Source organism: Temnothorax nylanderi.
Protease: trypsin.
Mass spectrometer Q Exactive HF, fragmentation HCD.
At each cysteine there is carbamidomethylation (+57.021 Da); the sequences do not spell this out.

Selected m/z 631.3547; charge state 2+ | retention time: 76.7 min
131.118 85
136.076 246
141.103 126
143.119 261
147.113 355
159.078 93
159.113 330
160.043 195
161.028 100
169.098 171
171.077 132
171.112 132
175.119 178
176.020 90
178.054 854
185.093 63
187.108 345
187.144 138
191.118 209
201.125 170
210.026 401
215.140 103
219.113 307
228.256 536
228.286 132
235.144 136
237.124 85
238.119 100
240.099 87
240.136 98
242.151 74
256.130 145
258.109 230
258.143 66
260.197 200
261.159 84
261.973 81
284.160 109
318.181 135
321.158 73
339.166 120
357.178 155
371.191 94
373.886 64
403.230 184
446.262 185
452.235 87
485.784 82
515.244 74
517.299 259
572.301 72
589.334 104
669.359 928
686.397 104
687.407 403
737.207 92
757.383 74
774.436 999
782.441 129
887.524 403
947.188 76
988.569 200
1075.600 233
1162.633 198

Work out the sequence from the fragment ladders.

The precursor appears at m/z 631.3547 with charge 2+; its neutral mass is 1260.695 Da.

y ladder as read from the C-terminus, with water plus a proton (19.018) as the base:
y1 147.113: +128.095 = K
y2 260.197: +113.084 = L/I
y? 446.262: +186.065 = a gap that could be W, or A + D, or E + G
y? 517.299: +71.037 = A
y? 687.407: +170.108 = a gap that could be A + V, or G + L/I
y? 774.436: +87.029 = S
y? 887.524: +113.088 = L/I
y? 988.569: +101.045 = T
y? 1075.600: +87.031 = S
y? 1162.633: +87.033 = S
Subtracting the last y ion from MH+: 99.07 = V

From these steps alone: VSSTLS(170.108 Da)A(186.065 Da)LK. Any L could be I.

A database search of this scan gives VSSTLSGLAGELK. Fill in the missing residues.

- GL: calculated 170.106, observed 170.108
- GE: calculated 186.064, observed 186.065
Whole peptide: calculated 1260.693 Da, measured 1260.695.

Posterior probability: 99%
Peak annotations:
mz,ion
774.436,y8
687.407,y7
887.524,y9
147.113,y1
187.108,b2
159.113,a2
517.299,y5
1075.600,y11
258.109,internal-AGE
260.197,y2
988.569,y10
1162.633,y12
446.262,y4
169.098,b2-18
357.178,b4-18
256.130,b3-18
240.136,internal-LSG-18
371.191,internal-LAGE
240.099,internal-AGE-18
485.784,y10-18^2+
242.151,internal-GLA
258.143,internal-LSG